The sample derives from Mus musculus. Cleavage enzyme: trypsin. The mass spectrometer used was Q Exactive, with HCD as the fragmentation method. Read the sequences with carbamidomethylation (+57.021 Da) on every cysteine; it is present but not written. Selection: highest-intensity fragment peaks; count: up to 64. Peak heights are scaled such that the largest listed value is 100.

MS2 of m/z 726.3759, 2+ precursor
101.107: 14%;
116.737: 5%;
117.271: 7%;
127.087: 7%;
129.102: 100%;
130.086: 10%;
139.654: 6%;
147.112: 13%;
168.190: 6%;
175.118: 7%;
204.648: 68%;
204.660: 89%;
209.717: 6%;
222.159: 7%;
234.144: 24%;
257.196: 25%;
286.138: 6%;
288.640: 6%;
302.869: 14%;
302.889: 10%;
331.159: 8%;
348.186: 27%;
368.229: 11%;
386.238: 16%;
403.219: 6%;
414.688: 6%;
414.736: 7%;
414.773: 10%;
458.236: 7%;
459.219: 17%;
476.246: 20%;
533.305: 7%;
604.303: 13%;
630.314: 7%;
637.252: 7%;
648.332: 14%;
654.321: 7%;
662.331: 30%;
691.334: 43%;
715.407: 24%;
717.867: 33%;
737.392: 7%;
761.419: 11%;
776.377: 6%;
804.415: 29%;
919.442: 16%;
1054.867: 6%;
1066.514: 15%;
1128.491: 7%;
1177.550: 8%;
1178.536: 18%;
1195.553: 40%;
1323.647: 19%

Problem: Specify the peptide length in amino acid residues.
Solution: Number of residues: 12.

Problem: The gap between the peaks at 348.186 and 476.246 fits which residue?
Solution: It works out to 128.060, which fits glutamine (Q) (residue mass 128.059).

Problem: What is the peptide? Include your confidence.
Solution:
1. KKEFDISQQNSK | near certain, 99%

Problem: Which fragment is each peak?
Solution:
y1: 147.112
y2: 234.144
y3: 348.186
y4: 476.246
y5: 604.303
y6: 691.334
y7: 804.415
y8: 919.442
y9: 1066.514
y10: 1195.553
y11: 1323.647
y11++: 662.331
b2: 257.196
b3: 386.238
b4: 533.305
b5: 648.332
b6: 761.419
y1-H2O: 129.102
y1-NH3: 130.086
y3-NH3: 331.159
y4-H2O: 458.236
y4-NH3: 459.219
y10-H2O: 1177.550
y10-NH3: 1178.536
b3-H2O: 368.229
a1: 101.107
parent-NH3++: 717.867

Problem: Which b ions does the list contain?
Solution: b2, b3, b4, b5 and b6.

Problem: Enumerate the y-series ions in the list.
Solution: y1, y2, y3, y4, y5, y6, y7, y8, y9, y10 and y11.

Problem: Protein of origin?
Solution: Myosin-6 (Myh6, Q02566), residues 1084 to 1095.

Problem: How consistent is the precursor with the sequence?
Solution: Since the calculated m/z is 726.3781, the error works out to -3.0 ppm.